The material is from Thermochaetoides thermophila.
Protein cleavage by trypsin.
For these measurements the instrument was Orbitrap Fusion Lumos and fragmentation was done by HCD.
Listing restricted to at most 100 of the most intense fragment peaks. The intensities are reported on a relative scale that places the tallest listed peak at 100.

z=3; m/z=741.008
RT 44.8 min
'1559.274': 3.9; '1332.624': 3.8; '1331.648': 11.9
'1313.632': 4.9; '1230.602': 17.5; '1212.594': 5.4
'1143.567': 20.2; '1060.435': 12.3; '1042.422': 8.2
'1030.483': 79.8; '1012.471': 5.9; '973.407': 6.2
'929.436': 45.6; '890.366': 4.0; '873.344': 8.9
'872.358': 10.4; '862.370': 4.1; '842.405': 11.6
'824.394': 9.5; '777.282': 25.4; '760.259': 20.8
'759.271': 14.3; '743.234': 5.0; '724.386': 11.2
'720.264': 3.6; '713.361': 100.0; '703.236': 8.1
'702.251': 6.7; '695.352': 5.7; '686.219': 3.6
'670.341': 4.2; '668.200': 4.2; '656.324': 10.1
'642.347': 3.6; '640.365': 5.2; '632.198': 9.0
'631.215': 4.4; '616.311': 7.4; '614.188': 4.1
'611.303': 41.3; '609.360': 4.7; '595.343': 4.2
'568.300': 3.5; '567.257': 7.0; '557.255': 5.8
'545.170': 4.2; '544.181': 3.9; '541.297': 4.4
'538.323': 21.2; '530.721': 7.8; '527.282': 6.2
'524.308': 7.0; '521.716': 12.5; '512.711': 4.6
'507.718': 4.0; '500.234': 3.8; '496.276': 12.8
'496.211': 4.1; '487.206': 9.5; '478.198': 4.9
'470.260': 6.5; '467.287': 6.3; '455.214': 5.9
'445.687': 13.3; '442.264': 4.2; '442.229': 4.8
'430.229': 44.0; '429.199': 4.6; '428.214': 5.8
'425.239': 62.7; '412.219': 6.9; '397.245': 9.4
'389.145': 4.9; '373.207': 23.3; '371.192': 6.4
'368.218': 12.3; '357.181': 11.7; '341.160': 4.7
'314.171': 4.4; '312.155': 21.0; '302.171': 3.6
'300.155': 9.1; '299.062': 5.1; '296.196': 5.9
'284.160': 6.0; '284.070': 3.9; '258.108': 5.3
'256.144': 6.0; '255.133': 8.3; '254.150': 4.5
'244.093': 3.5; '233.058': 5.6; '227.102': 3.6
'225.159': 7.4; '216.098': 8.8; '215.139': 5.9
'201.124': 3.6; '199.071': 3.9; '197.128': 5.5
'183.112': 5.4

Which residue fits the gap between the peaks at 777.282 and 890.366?
Observed difference: 113.084. Matching residue: leucine or isoleucine (L/I). Residue mass: 113.084.

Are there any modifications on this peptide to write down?
No, none.

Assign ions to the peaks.
713.361 = y(6), 1030.483 = y(9), 929.436 = y(8), 430.229 = y(4), 777.282 = b(8), 373.207 = y(3), 760.259 = b(8)-NH3, 1143.567 = y(10), 1230.602 = y(11), 759.271 = b(8)-H2O, 1060.435 = b(11)-H2O, 1331.648 = y(12), 357.181 = y(6)++, 842.405 = y(7), 872.358 = b(9)-H2O, 824.394 = y(7)-H2O, 632.198 = b(6)-NH3, 873.344 = b(9)-NH3, 216.098 = b(2), 703.236 = b(7)-NH3, 616.311 = y(5), 567.257 = internal-PWGPE, 412.219 = y(4)-H2O, 702.251 = b(7)-H2O, 973.407 = b(10)-H2O, 284.160 = internal-LTS-H2O, 1012.471 = y(9)-H2O, 215.139 = internal-LT, 695.352 = y(6)-H2O, 233.058 = internal-CE, 197.128 = internal-LT-H2O, 183.112 = internal-SL-H2O, 1212.594 = y(11)-H2O, 1313.632 = y(12)-H2O, 341.160 = internal-PWG, 631.215 = b(6)-H2O, 545.170 = b(5)-NH3, 862.370 = a(9), 890.366 = b(9), 199.071 = b(2)-NH3, 544.181 = b(5)-H2O, 720.264 = b(7), 227.102 = internal-EP, 302.171 = internal-LTS, 201.124 = internal-SL, 244.093 = internal-EN

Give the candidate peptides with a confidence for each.
QSCENSAGLTSLTSEPWGPEK (confidence 99%)